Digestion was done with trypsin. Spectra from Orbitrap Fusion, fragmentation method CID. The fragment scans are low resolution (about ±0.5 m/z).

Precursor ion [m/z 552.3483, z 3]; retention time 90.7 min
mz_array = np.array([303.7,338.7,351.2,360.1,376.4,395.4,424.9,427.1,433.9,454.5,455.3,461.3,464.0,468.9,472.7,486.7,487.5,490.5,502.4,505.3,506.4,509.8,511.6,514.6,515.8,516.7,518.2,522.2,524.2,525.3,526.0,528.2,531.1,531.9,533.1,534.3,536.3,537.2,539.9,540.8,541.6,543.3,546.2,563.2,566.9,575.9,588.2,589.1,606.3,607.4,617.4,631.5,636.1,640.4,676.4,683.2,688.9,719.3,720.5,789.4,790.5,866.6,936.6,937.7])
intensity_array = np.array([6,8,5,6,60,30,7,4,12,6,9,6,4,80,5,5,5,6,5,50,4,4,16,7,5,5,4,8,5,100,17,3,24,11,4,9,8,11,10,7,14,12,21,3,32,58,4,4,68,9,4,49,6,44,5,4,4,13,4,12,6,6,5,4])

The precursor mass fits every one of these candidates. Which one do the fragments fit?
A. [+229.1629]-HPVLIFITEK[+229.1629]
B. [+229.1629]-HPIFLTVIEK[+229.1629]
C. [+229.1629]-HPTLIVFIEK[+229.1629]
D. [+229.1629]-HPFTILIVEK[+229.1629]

Option A. For the b and y ions, the match counts are 20 for A, 6 for B, 6 for C and 7 for D.

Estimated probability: 99%
Assignments: 376.4 y(1)+, 395.4 b(5)++, 433.9 y(5)++, 468.9 b(6)++, 490.5 y(6)++, 505.3 y(2)+, 506.4 y(2)+ iso1, 525.3 b(7)++, 563.2 b(3)+, 566.9 b(8)-H2O++, 575.9 b(8)++, 606.3 y(3)+, 607.4 y(3)+ iso1, 631.5 b(9)-H2O++, 640.4 b(9)++, 676.4 b(4)+, 719.3 y(4)+, 789.4 b(5)+, 790.5 b(5)+ iso1, 866.6 y(5)+, 936.6 b(6)+, 937.7 b(6)+ iso1